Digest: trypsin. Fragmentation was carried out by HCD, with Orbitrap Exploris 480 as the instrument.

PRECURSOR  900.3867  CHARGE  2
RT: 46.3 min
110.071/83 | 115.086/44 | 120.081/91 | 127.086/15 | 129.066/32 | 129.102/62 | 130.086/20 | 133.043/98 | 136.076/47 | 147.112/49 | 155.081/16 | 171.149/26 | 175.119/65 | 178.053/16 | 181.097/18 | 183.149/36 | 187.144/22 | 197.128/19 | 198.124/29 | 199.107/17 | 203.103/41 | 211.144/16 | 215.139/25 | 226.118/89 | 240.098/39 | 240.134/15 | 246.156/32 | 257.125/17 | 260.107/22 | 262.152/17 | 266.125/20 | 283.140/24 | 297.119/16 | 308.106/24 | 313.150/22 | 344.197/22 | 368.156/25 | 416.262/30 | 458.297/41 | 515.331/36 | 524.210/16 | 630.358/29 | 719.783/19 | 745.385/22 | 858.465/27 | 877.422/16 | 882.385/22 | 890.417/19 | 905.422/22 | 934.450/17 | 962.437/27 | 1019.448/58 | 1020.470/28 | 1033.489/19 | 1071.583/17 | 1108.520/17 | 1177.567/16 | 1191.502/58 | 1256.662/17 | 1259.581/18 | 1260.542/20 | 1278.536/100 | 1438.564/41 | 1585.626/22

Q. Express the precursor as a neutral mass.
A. M = (m/z − 1.00728) × 2 = 1798.759 Da.

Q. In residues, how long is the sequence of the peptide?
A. 17 residues long.

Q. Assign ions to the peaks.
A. immonium F (120.081), immonium C(cam) (133.043), y1 (175.119), a2 (187.144), b2-H2O (197.128), b2 (215.139), y2 (246.156), b3-H2O (344.197), y4 (416.262), y5 (515.331), y6 (630.358), y14 2+ (719.783), y7 (745.385), y8 (905.422), y9 (962.437), y10 (1019.448), y12 (1191.502), y13-H2O (1260.542), y13 (1278.536), y14 (1438.564), y15 (1585.626)

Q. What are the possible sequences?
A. ITFC(+57.02)SGDGGC(+57.02)DDVGIAR (prob. 0.99)

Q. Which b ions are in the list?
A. b2.

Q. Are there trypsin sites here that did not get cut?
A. Zero.

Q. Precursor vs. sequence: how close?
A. The calculated m/z comes out at 900.3880, for an error of -1.4 ppm.

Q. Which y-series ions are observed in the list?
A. y1, y2, y4, y5, y6, y7, y8, y9, y10, y12, y13, y14 and y15.